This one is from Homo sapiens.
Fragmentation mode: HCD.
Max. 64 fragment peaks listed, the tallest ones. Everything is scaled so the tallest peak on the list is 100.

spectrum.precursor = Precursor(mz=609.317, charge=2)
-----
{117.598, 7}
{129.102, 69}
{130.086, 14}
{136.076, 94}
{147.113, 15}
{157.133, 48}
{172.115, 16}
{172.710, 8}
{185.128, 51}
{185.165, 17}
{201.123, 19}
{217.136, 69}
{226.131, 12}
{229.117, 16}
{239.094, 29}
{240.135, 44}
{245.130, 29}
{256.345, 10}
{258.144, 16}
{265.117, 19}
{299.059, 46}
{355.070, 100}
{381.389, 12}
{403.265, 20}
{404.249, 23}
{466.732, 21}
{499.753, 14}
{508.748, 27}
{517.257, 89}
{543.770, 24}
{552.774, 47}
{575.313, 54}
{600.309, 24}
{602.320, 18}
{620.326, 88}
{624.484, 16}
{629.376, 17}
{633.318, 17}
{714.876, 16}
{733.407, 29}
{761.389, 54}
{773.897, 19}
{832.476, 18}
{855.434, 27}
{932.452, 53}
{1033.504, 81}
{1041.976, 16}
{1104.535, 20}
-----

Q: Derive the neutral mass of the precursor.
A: 1216.619 Da, found by subtracting 1.00728 from the m/z and multiplying the difference by 2.

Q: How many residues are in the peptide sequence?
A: Residues: 11.

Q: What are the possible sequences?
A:
1. LATGNWGDQKK	high, 99%

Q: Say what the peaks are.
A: 517.257 y9++ | 1033.504 y9+ | 129.102 y1-H2O+ | 575.313 y5+ | 761.389 y6+ | 932.452 y8+ | 185.128 b2+ | 157.133 a2+ | 552.774 y10++ | 543.770 y10-H2O++ | 600.309 prec-H2O++ | 466.732 y8++ | 1104.535 y10+ | 403.265 y3+ | 147.113 y1+ | 130.086 y1-NH3+